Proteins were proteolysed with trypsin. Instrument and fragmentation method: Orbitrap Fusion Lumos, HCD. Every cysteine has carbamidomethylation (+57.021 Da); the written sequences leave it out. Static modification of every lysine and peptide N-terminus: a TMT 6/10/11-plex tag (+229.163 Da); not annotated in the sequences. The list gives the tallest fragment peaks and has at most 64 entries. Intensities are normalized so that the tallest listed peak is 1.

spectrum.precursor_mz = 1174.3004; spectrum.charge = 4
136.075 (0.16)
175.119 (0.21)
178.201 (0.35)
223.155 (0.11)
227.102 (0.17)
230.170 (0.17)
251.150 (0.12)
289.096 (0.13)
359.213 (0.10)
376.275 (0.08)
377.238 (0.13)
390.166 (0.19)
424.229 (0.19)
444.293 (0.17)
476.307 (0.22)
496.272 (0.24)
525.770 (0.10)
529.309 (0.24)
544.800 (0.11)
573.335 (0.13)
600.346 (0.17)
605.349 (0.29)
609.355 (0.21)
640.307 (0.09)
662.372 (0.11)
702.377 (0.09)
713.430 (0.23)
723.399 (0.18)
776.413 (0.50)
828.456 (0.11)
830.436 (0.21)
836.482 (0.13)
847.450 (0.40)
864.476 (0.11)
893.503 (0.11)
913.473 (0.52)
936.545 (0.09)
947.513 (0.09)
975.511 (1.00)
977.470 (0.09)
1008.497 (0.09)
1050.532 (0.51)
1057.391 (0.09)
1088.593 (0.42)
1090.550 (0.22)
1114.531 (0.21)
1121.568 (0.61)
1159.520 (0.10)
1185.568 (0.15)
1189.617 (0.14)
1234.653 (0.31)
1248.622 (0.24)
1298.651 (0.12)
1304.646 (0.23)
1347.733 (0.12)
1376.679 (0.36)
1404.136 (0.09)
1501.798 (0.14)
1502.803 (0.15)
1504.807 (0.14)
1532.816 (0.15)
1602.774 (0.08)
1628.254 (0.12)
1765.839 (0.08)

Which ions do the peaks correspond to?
[(175.119, "y1"), (444.293, "y4"), (573.335, "y5"), (702.377, "y6"), (830.436, "y7"), (977.470, "y8"), (1114.531, "y9"), (1185.568, "y10"), (1298.651, "y11"), (377.238, "b1"), (476.307, "b2"), (605.349, "b3"), (662.372, "b4"), (776.413, "b5"), (847.450, "b6"), (975.511, "b7"), (1088.593, "b8"), (1248.622, "b9"), (1376.679, "b10"), (1602.774, "b12"), (1765.839, "b13"), (1008.497, "b15^2"), (913.473, "y8-CH4SO"), (1050.532, "y9-CH4SO"), (1121.568, "y10-CH4SO"), (1234.653, "y11-CH4SO"), (1347.733, "y12-CH4SO"), (1532.816, "y14-CH4SO"), (947.513, "a7"), (223.155, "internal IH-CO"), (227.102, "internal PE"), (251.150, "internal IH"), (289.096, "internal CQ"), (390.166, "internal PEY"), (640.307, "internal PEYIH"), (136.075, "imm Y"), (230.170, "tag ion")]

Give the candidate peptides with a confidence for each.
- FVEGNAQLCQPEYIHICDGSEEEYGQLLAHM(ox)QEEGVIR [99%]

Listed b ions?
b1, b2, b3, b4, b5, b6, b7, b8, b9, b10, b12, b13 and b15.